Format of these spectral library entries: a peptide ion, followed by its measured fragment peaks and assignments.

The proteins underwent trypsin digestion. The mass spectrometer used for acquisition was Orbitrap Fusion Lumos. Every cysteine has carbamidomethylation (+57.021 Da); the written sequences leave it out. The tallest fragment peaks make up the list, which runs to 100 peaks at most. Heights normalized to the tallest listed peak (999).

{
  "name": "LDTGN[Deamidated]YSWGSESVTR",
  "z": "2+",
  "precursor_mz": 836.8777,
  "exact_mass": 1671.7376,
  "peaks": [[1008.4733, 999, "y9"], [735.3631, 877, "y7"], [921.4420, 784, "y8"], [1171.5345, 519, "y10"], [1343.5834, 289, "y12"], [274.1046, 274, "int DTG"], [229.1187, 251, "b2"], [175.1192, 249, "y1"], [462.2670, 212, "y4"], [201.1237, 181, "a2"], [1286.5634, 180, "y11"], [678.3420, 180, "y6"], [389.1318, 120, "int DTGN[Deamidated]"], [1444.6348, 120, "y13"], [371.1210, 96], [217.0822, 94, "int DT"], [159.0921, 93, "immonium W"], [484.2034, 90, "b5-H2O"], [819.4349, 85], [772.3784, 81], [183.1134, 79], [256.0937, 74, "int DTG-H2O"], [147.1130, 73], [1559.6488, 72, "y14"], [591.3109, 71, "y5"], [990.4593, 69, "y9-H2O"], [276.1671, 68, "y2"], [251.1036, 62, "int YS"], [717.3508, 59, "y7-H2O"], [1088.4390, 57], [1172.5520, 57], [502.2149, 55, "b5"], [159.0769, 55, "int TG"], [169.1340, 54], [1325.5586, 54], [312.1582, 53, "b3-H2O"], [375.2370, 52, "y3"], [552.1953, 52], [158.0929, 51, "y1-NH3"], [259.1408, 50, "y2-NH3"], [189.0863, 49, "int DT-CO"], [903.4302, 47, "y8-H2O"], [1153.5220, 46, "y10-H2O"], [197.1286, 46], [818.4482, 45], [587.4000, 44], [490.2244, 44], [173.1288, 43], [904.4113, 41, "y8-NH3"], [185.0927, 40], [1344.5662, 39], [187.1452, 38], [199.0721, 38, "int DT-H2O"], [524.2026, 38], [509.2457, 37], [442.1934, 35], [330.1686, 35, "b3"], [157.1342, 34], [183.1495, 33], [347.1616, 33], [620.2563, 32], [138.0547, 32], [185.1280, 31], [409.1718, 31], [792.4316, 31], [275.2075, 31], [212.1032, 30], [506.1889, 30], [438.1986, 30], [991.4498, 30, "y9-NH3"], [469.2399, 29], [437.1669, 29, "int TGN[Deamidated]Y"], [1287.5508, 29], [228.1350, 29], [981.4438, 28], [734.2960, 28, "b7-H2O"], [347.1000, 28], [181.0971, 27], [887.4014, 27], [1149.4651, 27], [171.1143, 27], [211.1454, 26], [621.1995, 26], [466.1926, 25], [235.1078, 25], [455.1132, 24], [378.1828, 24], [200.1035, 24], [619.2808, 23], [279.1019, 23], [647.2608, 23, "b6-H2O"], [155.0827, 21], [171.0764, 21], [144.0654, 19], [169.1185, 19], [168.0649, 19], [141.6742, 16], [139.9537, 15]]
}
Confidence in the match: 0.99